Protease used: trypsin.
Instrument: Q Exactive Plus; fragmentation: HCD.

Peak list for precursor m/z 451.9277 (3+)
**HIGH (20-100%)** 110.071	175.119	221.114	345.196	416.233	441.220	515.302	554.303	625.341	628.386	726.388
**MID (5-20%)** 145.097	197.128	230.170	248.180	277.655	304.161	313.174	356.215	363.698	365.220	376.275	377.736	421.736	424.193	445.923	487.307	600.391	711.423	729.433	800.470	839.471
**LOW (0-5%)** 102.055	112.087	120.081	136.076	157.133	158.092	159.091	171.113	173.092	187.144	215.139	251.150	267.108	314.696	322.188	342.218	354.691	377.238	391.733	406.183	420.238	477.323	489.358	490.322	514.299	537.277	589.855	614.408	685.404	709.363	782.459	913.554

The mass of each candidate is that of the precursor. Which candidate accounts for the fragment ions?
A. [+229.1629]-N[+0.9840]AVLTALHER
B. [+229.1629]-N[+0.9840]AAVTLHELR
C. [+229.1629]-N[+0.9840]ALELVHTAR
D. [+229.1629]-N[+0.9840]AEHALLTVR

Pick A, [+229.1629]-N[+0.9840]AVLTALHER. Matches among the b and y ions: 19 for A, 6 for B, 3 for C and 3 for D.

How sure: 99%
Peak assignments: b_3 (515.302) | y_3 (441.220) | b_2 (416.233) | y_6 (726.388) | y_1 (175.119) | y_5 (625.341) | y_4 (554.303) | b_4 (628.386) | imm H (110.071) | y_3 2+ (221.114) | b_1 (345.196) | y_2 (304.161) | a_3 (487.307) | y_4 2+ (277.655) | whole tag (230.170) | b_5-H2O (711.423) | y_6 2+ (363.698) | b_6 (800.470) | y_5 2+ (313.174) | b_5 (729.433) | precursor-H2O 3+ (445.923) | y_7 (839.471) | internal-LT-H2O (197.128) | y_3-NH3 (424.193) | internal-TA-CO (145.097) | a_4 (600.391) | internal-HE (267.108) | internal-LH (251.150) | internal-TA (173.092) | y_1-NH3 (158.092) | y_6-NH3 (709.363) | internal-LT-CO (187.144) | b_6-H2O (782.459) | y_6-H2O 2+ (354.691) | internal-ALH (322.188) | y_7 2+ (420.238) | y_4-NH3 (537.277) | imm E (102.055) | internal-LT (215.139) | b_7 (913.554) | internal-AV (171.113) | imm R-NH3 (112.087)